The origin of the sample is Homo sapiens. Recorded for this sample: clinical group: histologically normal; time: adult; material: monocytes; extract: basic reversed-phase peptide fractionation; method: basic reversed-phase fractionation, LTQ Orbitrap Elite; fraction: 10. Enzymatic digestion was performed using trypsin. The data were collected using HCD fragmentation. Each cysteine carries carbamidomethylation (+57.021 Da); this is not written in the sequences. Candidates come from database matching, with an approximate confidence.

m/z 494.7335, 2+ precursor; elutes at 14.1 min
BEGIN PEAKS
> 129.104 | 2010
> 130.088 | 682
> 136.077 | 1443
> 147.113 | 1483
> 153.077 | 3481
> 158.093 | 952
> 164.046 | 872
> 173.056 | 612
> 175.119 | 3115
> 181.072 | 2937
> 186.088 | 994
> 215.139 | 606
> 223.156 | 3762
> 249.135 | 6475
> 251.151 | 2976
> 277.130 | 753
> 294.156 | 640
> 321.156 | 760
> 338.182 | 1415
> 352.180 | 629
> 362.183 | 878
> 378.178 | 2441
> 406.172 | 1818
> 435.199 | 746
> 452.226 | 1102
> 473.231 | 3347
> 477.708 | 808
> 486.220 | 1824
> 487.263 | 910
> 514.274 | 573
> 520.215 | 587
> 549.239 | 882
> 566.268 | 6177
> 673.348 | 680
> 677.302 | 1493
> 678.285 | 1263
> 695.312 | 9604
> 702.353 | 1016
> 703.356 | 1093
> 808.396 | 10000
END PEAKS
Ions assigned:
| m/z | ion |
|---|---|
| 175.119 | y1 |
| 338.182 | y2 |
| 452.226 | y3 |
| 566.268 | y4 |
| 695.312 | y5 |
| 808.396 | y6 |
| 181.072 | b1 |
| 294.156 | b2 |
| 158.093 | y1-NH3 |
| 321.156 | y2-NH3 |
| 435.199 | y3-NH3 |
| 549.239 | y4-NH3 |
| 677.302 | y5-H2O |
| 678.285 | y5-NH3 |
| 520.215 | b4-NH3 |
| 153.077 | a1 |
| 486.220 | parent-NH3++ |
| 136.077 | immonium Y |
Peptide: [Carbamyl]-HLENNYR - near certain, 99%
Modified residues: carbamylation on the N-terminus
Mass error: +0.2 ppm
Share of listed intensity explained: 58%
Bond coverage: 6 of 6